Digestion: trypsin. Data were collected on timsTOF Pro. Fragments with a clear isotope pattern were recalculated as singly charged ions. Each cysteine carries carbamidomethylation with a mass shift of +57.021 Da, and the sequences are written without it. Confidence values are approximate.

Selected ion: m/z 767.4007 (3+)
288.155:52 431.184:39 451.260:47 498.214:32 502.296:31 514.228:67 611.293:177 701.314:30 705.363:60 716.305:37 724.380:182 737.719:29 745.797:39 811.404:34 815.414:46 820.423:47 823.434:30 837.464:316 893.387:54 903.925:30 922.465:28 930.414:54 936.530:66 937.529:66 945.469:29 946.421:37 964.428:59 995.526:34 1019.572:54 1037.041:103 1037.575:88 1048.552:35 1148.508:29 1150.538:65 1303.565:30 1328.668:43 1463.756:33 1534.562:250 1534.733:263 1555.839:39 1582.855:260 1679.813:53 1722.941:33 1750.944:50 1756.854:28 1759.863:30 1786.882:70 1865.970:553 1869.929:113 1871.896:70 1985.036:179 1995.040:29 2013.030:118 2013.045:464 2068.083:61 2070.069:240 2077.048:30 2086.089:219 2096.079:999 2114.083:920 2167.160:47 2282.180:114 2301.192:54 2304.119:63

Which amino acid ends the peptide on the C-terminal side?
A, alanine.

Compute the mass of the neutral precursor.
2299.180 Da, found by subtracting 1.00728 from the m/z and multiplying the difference by 3.

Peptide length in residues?
Length: 21 residues.

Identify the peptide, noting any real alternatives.
LLSHCLLVTLASHHPADFTPA [confident]

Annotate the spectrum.
2096.08 b19-H2O | 2114.08 b19 | 1865.97 b17 | 2013.05 b18 | 837.46 b7 | 1582.86 b14 | 2086.09 a19 | 724.38 b6 | 1985.04 a18 | 611.29 b5 | 1037.58 b9 | 937.53 b8 13C | 936.53 b8 | 1150.54 y11 | 1019.57 b9-H2O | 288.16 y3 | 1750.94 b16 | 451.26 b4 | 1048.55 b19-H2O^2 | 1722.94 a16 | 498.21 int(LSHC) | 1995.04 b18-H2O

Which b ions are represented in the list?
b4, b5, b6, b7, b8, b9, b14, b16, b17, b18 and b19.

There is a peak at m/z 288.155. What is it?
Peak m/z 288.155 -> y3: the last 3 residues (TPA), charge 1+.

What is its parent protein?
Hemoglobin subunit alpha (Hba, P01942), residues 101 to 121 (not unique: other genes encoding it, 6).